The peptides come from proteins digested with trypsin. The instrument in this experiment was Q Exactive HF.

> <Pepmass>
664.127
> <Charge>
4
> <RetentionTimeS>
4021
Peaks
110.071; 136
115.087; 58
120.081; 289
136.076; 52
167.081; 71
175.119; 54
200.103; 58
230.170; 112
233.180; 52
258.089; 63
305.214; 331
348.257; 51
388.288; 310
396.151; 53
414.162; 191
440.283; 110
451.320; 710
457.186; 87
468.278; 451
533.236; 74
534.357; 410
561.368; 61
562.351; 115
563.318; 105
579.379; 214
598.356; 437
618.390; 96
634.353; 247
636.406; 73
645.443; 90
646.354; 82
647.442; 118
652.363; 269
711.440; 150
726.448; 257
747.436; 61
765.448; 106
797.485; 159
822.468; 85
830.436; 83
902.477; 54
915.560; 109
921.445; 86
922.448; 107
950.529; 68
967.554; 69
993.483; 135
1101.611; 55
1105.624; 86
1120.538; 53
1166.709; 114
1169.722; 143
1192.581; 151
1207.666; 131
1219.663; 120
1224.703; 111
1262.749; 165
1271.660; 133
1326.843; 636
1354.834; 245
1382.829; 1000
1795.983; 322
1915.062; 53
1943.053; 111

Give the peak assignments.
451.320,y(1)
598.356,y(2)
711.440,y(3)
1271.660,y(9)
468.278,b(1)
652.363,b(3)
765.448,b(4)
822.468,b(5)
950.529,b(6)
1382.829,b(7)
1795.983,b(12)
1943.053,b(13)
534.357,y(2)-CH4SO
647.442,y(3)-CH4SO
1207.666,y(9)-CH4SO
634.353,b(3)-H2O
747.436,b(4)-H2O
440.283,a(1)
1354.834,a(7)
1915.062,a(13)
414.162,internal PGGSD
561.368,internal QK[+304.2071]
618.390,internal GQK[+304.2071]
915.560,internal PSLGQK[+304.2071]
120.081,F immonium
136.076,Y immonium
305.214,tag ion

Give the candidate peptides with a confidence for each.
[+304.2071]-YPSLGQK[+304.2071]PGGSDFLM[+15.9949]K[+304.2071], probability 99%

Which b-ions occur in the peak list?
b1, b3, b4, b5, b6, b7, b12 and b13.

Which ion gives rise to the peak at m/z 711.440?
m/z 711.440 corresponds to y(3), i.e. the last 3 residues (LMK), charge 1+.